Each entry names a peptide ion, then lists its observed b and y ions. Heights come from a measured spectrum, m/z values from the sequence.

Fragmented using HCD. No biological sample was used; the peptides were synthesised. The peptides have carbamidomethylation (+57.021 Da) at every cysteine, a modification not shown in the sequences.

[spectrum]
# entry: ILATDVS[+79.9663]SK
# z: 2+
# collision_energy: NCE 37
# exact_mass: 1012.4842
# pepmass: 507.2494
#MZ	norm. int.	annotation
147.113	26	y1
227.175	100	b2
234.145	2	y2
298.213	9	b3
401.143	10	y3
615.239	6	y5
716.286	13	y6
787.323	34	y7
900.407	6	y8

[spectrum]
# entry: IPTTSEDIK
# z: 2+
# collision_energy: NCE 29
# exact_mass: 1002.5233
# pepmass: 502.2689
#MZ	norm. int.	annotation
147.113	8	y1
211.144	8	b2
260.197	30	y2
413.239	1	b4
445.727	100	y8^2
591.298	5	y5
692.346	15	y6
744.341	11	b7
793.394	29	y7
890.447	28	y8

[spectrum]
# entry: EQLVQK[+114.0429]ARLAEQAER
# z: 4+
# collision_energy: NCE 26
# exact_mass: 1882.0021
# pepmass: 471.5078
#MZ	norm. int.	annotation
175.119	17	y1
188.103	5	y3^2
252.132	7	y4^2
258.108	14	b2
304.162	34	y2
316.654	1	y5^2
371.193	10	b3
375.199	100	y3
429.237	22	y10^3
456.251	9	b7^2
470.261	9	b4
471.923	30	y11^3
486.765	11	y8^2
503.257	42	y4
504.946	42	y12^3
522.283	52	y9^2
542.641	27	y13^3
570.304	2	b14^3
585.327	4	y14^3
598.320	4	b5
626.362	4	b10^2
632.300	10	y5
643.352	35	y10^2
690.883	19	b11^2
703.337	3	y6
707.381	46	y11^2
754.913	2	b12^2
756.916	7	y12^2
816.421	3	y7
911.495	13	b7

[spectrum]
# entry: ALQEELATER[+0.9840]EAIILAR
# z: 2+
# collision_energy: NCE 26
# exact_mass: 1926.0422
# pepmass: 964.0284
#MZ	norm. int.	annotation
175.119	19	y1
185.128	14	b2
246.156	41	y2
313.187	34	b3
359.240	89	y3
442.230	28	b4
472.324	92	y4
571.272	66	b5
585.408	30	y5
656.445	28	y6
678.896	2	y12^2
684.356	60	b6
755.393	52	b7
785.488	43	y7
841.454	5	b15^2
856.441	22	b8
871.968	12	y15^2
985.484	12	b9
1071.616	47	y9
1142.569	3	b10
1172.663	100	y10
1243.700	95	y11
1271.611	6	b11
1342.649	9	b12
1356.785	38	y12
1455.733	9	b13
1485.827	14	y13
1568.817	5	b14
1614.870	11	y14

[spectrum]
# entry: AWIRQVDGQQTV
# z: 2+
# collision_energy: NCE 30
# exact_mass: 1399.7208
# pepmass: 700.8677
#MZ	norm. int.	annotation
118.086	13	y1
219.134	68	y2
258.124	64	b2
347.193	15	y3
371.208	4	b3
435.235	9	b7^2
463.746	9	b8^2
527.309	21	b4
527.775	24	b9^2
591.804	31	b10^2
642.328	25	b11^2
655.367	17	b5
746.368	2	y7
754.436	63	b6
869.463	85	b7
926.484	29	b8
1030.528	11	y9
1054.543	100	b9
1143.612	8	y10
1182.601	47	b10
1283.649	2	b11

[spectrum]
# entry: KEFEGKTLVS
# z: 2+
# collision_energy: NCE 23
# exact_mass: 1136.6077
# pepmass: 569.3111
#MZ	norm. int.	annotation
106.050	2	y1
205.118	11	y2
258.145	3	b2
318.202	2	y3
405.213	6	b3
467.256	10	b8^2
516.790	100	b9^2
534.256	16	b4
591.277	4	b5
604.366	8	y6
719.372	9	b6
733.409	7	y7
820.420	4	b7
880.477	24	y8
933.504	15	b8
1009.520	25	y9

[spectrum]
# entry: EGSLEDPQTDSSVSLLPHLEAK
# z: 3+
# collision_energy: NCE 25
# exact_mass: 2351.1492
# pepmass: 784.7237
#MZ	norm. int.	annotation
147.113	4	y1
187.071	2	b2
218.150	6	y2
274.103	10	b3
299.171	2	y5^2
347.193	3	y3
347.698	5	y6^2
387.187	5	b4
404.240	4	y7^2
460.277	2	y4
460.782	1	y8^2
504.298	4	y9^2
516.230	9	b5
553.832	1	y10^2
597.336	2	y5
631.257	14	b6
640.864	2	y12^2
694.388	51	y6
698.378	4	y13^2
748.901	5	y14^2
807.472	16	y7
812.931	4	y15^2
856.368	3	b8
861.457	100	y16^2
918.971	66	y17^2
920.556	4	y8
957.416	2	b9
983.492	31	y18^2
1007.588	17	y9
1040.034	8	y19^2
1068.011	2	b20^2
1072.443	2	b10
1083.550	2	y20^2
1106.657	4	y10
1112.061	1	y21^2
1193.689	3	y11
1246.507	2	b12
1280.721	2	y12
1496.796	2	y14

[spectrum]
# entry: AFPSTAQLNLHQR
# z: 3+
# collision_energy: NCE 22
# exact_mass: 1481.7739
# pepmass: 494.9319
#MZ	norm. int.	annotation
219.113	12	b2
440.236	3	y3
540.799	6	y9^2
584.315	10	y10^2
632.841	100	y11^2
667.363	1	y5

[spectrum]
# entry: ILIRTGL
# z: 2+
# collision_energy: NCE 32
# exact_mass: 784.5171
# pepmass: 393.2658
#MZ	norm. int.	annotation
132.102	2	y1
227.175	6	b2
290.171	2	y3
446.272	18	y4
559.356	100	y5
654.430	2	b6
672.440	68	y6

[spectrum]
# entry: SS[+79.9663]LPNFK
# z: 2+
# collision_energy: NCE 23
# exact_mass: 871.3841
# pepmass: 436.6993
#MZ	norm. int.	annotation
147.113	5	y1
253.142	7	y4^2
255.038	7	b2
294.181	4	y2
309.684	1	y5^2
368.122	1	b3
408.224	4	y3
505.277	100	y4
618.361	14	y5
785.359	3	y6

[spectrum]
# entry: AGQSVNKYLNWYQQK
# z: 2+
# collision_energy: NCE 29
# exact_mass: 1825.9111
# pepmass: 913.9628
#MZ	norm. int.	annotation
129.066	18	b2
147.113	28	y1
257.124	68	b3
275.171	68	y2
344.156	42	b4
403.230	54	y3
443.225	21	b5
538.280	11	b10^2
557.268	18	b6
566.293	96	y4
631.320	20	b11^2
685.363	20	b7
692.854	14	y10^2
712.852	7	b12^2
742.388	9	y11^2
752.373	57	y5
776.881	9	b13^2
785.904	29	y12^2
840.910	14	b14^2
848.426	62	b8
849.934	16	y13^2
866.416	88	y6
878.444	18	y14^2
961.510	53	b9
979.500	67	y7
1075.553	61	b10
1142.563	100	y8
1261.632	39	b11
1270.658	38	y9
1384.701	83	y10
1424.696	32	b12
1483.769	16	y11
1552.754	21	b13
1570.801	14	y12
1680.813	8	b14